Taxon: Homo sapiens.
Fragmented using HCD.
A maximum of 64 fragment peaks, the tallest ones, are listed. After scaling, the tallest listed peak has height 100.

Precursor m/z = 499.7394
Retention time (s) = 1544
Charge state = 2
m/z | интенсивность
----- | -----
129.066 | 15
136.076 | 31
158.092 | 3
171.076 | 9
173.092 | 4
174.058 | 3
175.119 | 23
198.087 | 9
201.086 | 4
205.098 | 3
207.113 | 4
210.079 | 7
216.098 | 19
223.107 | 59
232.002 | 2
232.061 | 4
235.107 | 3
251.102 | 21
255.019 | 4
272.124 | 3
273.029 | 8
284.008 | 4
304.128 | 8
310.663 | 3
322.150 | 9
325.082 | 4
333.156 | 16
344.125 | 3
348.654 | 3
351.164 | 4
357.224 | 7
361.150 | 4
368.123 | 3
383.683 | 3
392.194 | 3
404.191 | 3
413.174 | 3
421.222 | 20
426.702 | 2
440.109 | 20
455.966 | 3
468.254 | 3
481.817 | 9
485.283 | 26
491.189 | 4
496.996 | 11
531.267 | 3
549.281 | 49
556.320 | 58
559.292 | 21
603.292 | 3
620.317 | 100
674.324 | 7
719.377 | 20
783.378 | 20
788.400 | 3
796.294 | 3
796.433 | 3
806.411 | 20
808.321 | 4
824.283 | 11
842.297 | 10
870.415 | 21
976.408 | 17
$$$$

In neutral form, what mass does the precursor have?
997.464 Da; that is (m/z − 1.00728) times 2.

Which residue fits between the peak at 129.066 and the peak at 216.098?
Peak-to-peak difference 87.032; matches serine (S), residue mass 87.032.

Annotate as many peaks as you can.
175.12 y1+ +R, 322.15 y2+ +M[+15.9949], 421.22 y3+ +V, 549.28 y4+ +Q, 620.32 y5+ +A, 310.66 y5++, 783.38 y6+ +Y, 392.19 y6++, 870.42 y7+ +S, 129.07 b2+ +GA, 216.10 b3+ +S, 158.09 y1-NH3+, 357.22 y3-CH4SO+, 404.19 y3-NH3+, 485.28 y4-CH4SO+, 531.27 y4-H2O+, 556.32 y5-CH4SO+, 603.29 y5-NH3+, 383.68 y6-NH3++, 806.41 y7-CH4SO+, 426.70 y7-H2O++, 198.09 b3-H2O+, 361.15 b4-H2O+, 207.11 int. YA-CO, 223.11 int. SY-CO, 235.11 int. YA, 251.10 int. SY, 136.08 imm. Y

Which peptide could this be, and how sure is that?
GASYAQVM[+15.9949]R
ID confidence: 99%
Lower-ranked matches: -